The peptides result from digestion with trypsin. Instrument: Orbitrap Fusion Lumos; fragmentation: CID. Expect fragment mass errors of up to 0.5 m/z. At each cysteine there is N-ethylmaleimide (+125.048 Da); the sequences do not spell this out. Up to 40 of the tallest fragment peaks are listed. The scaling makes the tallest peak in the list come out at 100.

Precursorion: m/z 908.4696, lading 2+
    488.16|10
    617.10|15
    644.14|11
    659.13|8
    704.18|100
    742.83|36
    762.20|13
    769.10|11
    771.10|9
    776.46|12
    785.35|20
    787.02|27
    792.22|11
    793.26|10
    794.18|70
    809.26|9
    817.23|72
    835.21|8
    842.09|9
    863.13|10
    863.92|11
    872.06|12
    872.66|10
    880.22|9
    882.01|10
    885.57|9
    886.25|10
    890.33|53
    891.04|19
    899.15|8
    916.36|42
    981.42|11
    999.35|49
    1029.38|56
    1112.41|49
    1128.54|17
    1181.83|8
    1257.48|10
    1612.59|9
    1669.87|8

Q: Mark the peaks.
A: 488.16 = y5, 617.10 = y6, 704.18 = y7, 817.23 = y8, 916.36 = y9, 1029.38 = y10, 1128.54 = y11, 1257.48 = y12, 794.18 = y15++, 787.02 = b7, 999.35 = b9, 1112.41 = b10, 1612.59 = b15, 835.21 = b16++, 785.35 = y15-H2O++, 769.10 = b7-H2O, 899.15 = parent-H2O++

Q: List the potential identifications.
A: IDDSQEVLVISENGLGK
Confidence: confident

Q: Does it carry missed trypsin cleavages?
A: No missed sites.

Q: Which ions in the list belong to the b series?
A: b7, b9, b10, b15 and b16.

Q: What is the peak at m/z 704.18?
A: m/z 704.18 represents y7, namely the last 7 residues (SENGLGK), charge 1+.

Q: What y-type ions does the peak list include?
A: y5, y6, y7, y8, y9, y10, y11, y12 and y15.